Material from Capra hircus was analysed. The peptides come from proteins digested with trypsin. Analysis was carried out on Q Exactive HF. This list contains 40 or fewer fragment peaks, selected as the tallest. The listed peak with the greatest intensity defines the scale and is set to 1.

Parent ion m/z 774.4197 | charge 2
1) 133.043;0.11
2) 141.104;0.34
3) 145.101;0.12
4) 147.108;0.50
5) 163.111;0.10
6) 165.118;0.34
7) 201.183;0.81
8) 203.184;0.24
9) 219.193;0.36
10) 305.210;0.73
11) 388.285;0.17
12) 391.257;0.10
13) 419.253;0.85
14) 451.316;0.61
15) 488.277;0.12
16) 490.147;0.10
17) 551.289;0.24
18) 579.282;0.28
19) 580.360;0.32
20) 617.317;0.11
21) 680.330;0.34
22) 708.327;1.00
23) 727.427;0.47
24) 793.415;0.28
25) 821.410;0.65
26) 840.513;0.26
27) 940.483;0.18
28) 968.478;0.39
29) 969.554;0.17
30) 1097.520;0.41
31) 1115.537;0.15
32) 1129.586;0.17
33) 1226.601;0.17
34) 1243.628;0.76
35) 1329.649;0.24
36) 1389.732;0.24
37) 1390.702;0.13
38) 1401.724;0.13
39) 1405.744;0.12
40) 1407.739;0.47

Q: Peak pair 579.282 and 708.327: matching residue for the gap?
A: The observed gap, 129.045, agrees with the residue mass of glutamate (E), 129.043.

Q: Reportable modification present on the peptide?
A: Yes, the peptide has an iTRAQ 8-plex tag on the N-terminus, carbamidomethylation on C2 and an iTRAQ 8-plex tag on K7.

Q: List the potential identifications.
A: (+304.21)-NC(+57.02)ELFEK(+304.21) (confidence 99%)

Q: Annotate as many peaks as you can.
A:
- immonium C(cam), 133.04
- tag ion, 305.21
- a1, 391.26
- b1, 419.25
- y1, 451.32
- a2, 551.29
- b2, 579.28
- y2, 580.36
- a3, 680.33
- b3, 708.33
- y3, 727.43
- a4, 793.42
- b4, 821.41
- y4, 840.51
- a5, 940.48
- b5, 968.48
- y5, 969.55
- b6, 1097.52
- y6, 1129.59

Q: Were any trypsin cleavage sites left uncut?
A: Count: 0.